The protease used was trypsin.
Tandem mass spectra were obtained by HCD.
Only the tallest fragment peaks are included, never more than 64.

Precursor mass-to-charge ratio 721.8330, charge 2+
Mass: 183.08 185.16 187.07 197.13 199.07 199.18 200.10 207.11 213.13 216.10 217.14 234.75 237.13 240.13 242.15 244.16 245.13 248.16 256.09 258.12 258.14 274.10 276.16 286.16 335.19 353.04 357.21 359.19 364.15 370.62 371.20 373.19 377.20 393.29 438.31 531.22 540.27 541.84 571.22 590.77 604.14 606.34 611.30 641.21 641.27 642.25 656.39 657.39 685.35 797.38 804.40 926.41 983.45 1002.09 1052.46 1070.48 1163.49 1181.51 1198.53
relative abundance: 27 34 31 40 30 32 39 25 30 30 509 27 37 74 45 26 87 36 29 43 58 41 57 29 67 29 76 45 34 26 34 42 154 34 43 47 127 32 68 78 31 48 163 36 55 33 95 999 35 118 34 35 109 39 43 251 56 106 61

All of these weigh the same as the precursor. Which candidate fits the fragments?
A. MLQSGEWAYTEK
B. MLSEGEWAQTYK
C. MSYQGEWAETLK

Answer A: MLQSGEWAYTEK.

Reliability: 0.99
Peak identities: 217.14: a2; 1070.48: y9; 611.30: y5; 377.20: y3; 540.27: y4; 797.38: y6; 983.45: y8; 1181.51: y10-NH3; 245.13: b2; 590.77: y10-H2O(2+); 1198.53: y10; 258.14: y2-H2O; 276.16: y2; 359.19: y3-H2O; 242.15: internal LQ; 258.12: internal WA; 1052.46: y9-H2O; 373.19: b3; 274.10: internal SGE; 187.07: internal GE; 216.10: internal QS; 256.09: internal SGE-H2O